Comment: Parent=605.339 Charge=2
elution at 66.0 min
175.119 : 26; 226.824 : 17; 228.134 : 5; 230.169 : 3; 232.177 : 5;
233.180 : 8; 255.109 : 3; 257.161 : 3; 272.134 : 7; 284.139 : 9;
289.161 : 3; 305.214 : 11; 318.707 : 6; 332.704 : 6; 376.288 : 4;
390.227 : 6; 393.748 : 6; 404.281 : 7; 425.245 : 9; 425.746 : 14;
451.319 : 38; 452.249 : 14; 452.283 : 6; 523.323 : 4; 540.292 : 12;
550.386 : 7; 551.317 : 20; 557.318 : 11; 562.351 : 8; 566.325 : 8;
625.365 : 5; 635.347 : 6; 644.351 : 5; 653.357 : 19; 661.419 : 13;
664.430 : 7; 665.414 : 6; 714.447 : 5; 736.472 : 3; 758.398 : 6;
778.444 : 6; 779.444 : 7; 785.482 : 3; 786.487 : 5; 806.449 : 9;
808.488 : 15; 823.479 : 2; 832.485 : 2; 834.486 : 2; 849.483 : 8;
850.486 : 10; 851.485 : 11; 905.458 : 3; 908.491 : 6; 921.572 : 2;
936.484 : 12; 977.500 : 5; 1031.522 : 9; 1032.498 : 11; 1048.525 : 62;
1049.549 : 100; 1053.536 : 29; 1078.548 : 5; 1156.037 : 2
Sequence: (tmtpro)-FNSPWVR - 98%
PTMs: a TMTpro tag on the N-terminus
Monoisotopic mass: 1208.6627 Da
Measured neutral mass: 1208.663 Da
Labelled peaks: 175.119 y1+, 557.318 y4+, 644.351 y5+, 758.398 y6+, 452.283 b1+, 566.325 b2+, 653.357 b3+, 936.484 b5+, 257.161 y2-NH3+, 540.292 y4-NH3+, 635.347 b3-H2O+, 625.365 a3+, 908.491 a5+, 305.214 tag ion

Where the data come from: The proteins underwent trypsin digestion. MS used: Orbitrap Fusion Lumos.